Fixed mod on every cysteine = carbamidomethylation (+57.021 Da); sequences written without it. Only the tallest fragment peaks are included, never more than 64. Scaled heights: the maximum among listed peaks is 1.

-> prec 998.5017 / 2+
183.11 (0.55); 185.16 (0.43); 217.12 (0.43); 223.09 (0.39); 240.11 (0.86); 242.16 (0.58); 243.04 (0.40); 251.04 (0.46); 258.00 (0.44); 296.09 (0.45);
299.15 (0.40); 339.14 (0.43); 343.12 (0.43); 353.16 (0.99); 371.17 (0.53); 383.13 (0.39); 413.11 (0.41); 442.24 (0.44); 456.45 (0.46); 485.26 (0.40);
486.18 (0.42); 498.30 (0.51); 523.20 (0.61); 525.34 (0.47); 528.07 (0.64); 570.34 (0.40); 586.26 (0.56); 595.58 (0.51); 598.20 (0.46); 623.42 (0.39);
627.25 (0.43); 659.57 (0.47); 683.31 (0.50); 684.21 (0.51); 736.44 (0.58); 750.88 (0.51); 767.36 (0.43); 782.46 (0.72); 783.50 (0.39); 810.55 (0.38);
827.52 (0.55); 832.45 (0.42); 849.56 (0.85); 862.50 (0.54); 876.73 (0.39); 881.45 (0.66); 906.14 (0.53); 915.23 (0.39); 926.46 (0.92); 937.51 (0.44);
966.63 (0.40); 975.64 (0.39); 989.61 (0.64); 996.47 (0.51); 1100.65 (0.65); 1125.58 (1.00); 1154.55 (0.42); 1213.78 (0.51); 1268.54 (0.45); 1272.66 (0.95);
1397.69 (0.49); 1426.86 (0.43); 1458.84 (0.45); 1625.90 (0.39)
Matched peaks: y1 185.16 | y2 299.15 | y3 485.26 | y4 586.26 | y6 827.52 | y7 926.46 | y9 1154.55 | y10 1268.54 | y11 1397.69 | y13 1625.90 | b3 242.16 | b4 371.17 | b5 486.18 | b4-H2O 353.16 | prec-H2O(2+) 989.61
Sequence: GLAEDIENEVVQITWNR(+10)
Confidence: 99%
Modified residues: a heavy SILAC label on R17
Chemical formula: C80[13C]6H136N20[15N]4O30
Share of listed intensity explained: 25%
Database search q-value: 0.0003
Protein's organism: Homo sapiens
Residues whose order the peaks leave open: G1-A3, E9-V10, Q12-I13

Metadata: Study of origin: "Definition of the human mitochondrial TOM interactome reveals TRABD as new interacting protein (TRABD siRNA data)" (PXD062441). Material from Homo sapiens was analysed. The sample: strain: HEK293 Flp-In T-REx; material: whole cell lysate; medium: SILAC DMEM high glucose with 10% dialyzed FBS; time: 72 h after siRNA transfection; silac mix: TRABD siRNA versus non-targeting siRNA. The peptides come from proteins digested with trypsin. Fragmentation: HCD; instrument: Orbitrap Ascend. Fragment masses are of low resolution, good to about 0.5 m/z.